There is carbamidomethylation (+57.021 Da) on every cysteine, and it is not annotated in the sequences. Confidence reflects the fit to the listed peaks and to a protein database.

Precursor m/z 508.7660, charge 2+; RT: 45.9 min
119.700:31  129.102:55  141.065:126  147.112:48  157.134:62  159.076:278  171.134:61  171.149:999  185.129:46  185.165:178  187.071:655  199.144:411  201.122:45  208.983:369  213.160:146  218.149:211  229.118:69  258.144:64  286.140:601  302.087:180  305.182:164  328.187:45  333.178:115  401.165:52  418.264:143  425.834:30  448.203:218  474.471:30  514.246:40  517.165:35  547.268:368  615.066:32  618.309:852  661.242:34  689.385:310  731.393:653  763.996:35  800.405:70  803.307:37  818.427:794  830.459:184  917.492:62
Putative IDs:
1) GEVLAVDDAK (near certain, 99%)
Chemical formula: C43H73N11O17
Calculated mass: 1015.5186 Da
Precursor error: -1.1 ppm
Protein: 30S ribosomal protein S1 (BSQ49_06375, A0A3S6QPJ1)
Position in protein: 28-37
Residues whose order the peaks leave open: G1-E2
What each peak is: 129.102 -> y1-H2O | 147.112 -> y1 | 157.134 -> LA-CO internal | 159.076 -> a2 | 185.129 -> LA internal | 185.165 -> VL-CO internal | 187.071 -> b2 | 201.122 -> y2-NH3 | 213.160 -> VL internal | 218.149 -> y2 | 229.118 -> EV internal | 258.144 -> a3 | 286.140 -> b3 | 333.178 -> y3 | 401.165 -> AVDD internal | 448.203 -> y4 | 547.268 -> y5 | 618.309 -> y6 | 731.393 -> y7 | 830.459 -> y8
Likely interfering peptide: VVEAAELTGK, charge 2, m/z 508.78; its peaks: 199.144 -> b2 | 305.182 -> y3 | 328.187 -> b3 | 418.264 -> y4 | 689.385 -> y7 | 818.427 -> y8 | 917.492 -> y9

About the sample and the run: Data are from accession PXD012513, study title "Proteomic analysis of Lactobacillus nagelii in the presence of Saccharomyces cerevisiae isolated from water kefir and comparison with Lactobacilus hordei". Sample conditions: organism: Liquorilactobacillus hordei; strain: TMW 1.1822; material: whole culture cells; treatment: none (single culture); time: 10 hour; medium: water kefir medium. Proteolytic enzyme: trypsin. Peptides were fragmented with HCD and the spectra were recorded on Q Exactive HF.